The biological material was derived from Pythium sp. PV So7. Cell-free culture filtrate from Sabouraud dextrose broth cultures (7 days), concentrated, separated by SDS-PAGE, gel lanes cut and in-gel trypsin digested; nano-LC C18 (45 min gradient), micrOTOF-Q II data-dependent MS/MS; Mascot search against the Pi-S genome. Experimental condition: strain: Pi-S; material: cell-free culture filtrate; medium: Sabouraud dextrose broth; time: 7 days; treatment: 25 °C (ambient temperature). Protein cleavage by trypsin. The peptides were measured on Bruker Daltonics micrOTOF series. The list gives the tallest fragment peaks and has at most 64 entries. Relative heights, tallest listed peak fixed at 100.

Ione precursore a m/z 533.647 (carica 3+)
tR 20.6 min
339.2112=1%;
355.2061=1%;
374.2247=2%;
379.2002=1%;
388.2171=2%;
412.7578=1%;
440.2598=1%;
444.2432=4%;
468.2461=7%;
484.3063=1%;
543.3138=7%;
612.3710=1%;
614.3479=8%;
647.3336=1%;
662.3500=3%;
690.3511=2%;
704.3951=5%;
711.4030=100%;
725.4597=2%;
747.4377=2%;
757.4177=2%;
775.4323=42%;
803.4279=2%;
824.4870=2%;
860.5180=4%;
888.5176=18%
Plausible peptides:
  IKELGYALPAVAEPK, near certain
PTMs: none | Chemical formula: C75H123N17O21 | Monoisotopic mass: 1597.9079 Da | Share of listed intensity explained: 91% | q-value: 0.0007 | Measured neutral mass: 1597.919 Da | Residues the ladder does not order: I1-L4, G5-Y6, A12-K15
Fragment ions:
339.2112=1% "none";
355.2061=1% "none";
374.2247=2% "none";
379.2002=1% "none";
388.2171=2% "b7++";
412.7578=1% "none";
440.2598=1% "none";
444.2432=4% "y4";
468.2461=7% "int(PAVAE)";
484.3063=1% "b4";
543.3138=7% "y5";
612.3710=1% "none";
614.3479=8% "y6";
647.3336=1% "none";
662.3500=3% "none";
690.3511=2% "none";
704.3951=5% "b6";
711.4030=100% "y7";
725.4597=2% "none";
747.4377=2% "a7";
757.4177=2% "b7-H2O";
775.4323=42% "b7";
803.4279=2% "none";
824.4870=2% "y8";
860.5180=4% "a8";
888.5176=18% "b8"